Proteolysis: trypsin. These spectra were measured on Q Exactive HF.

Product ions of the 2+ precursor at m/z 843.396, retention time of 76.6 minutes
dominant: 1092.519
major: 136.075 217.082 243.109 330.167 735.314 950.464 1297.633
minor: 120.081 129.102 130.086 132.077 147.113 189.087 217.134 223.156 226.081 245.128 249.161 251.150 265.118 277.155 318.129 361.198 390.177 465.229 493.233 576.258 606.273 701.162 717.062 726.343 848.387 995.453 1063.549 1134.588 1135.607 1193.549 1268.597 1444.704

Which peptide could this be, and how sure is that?
TDLYTPFIENSEEK
Confidence in the match: 99%

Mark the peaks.
F immonium at 120.081; y1-H2O at 129.102; y1-NH3 at 130.086; Y immonium at 136.075; y1 at 147.113; a2 at 189.087; b2 at 217.082; int PF-CO at 217.134; int PF at 245.128; int LY-CO at 249.161; int YT at 265.118; int LY at 277.155; b3 at 330.167; b4 at 493.233; b5-H2O at 576.258; y5 at 606.273; y12-H2O²⁺ at 726.343; y6 at 735.314; y7 at 848.387; y8 at 995.453; y9 at 1092.519; y10 at 1193.549

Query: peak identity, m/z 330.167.
m/z 330.167: b3, the first 3 residues (TDL), charge 1+.

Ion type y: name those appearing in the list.
y1, y5, y6, y7, y8, y9 and y10.

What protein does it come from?
DNA polymerase III PolC-type (polC, Q8DWE0), residues 826 to 839.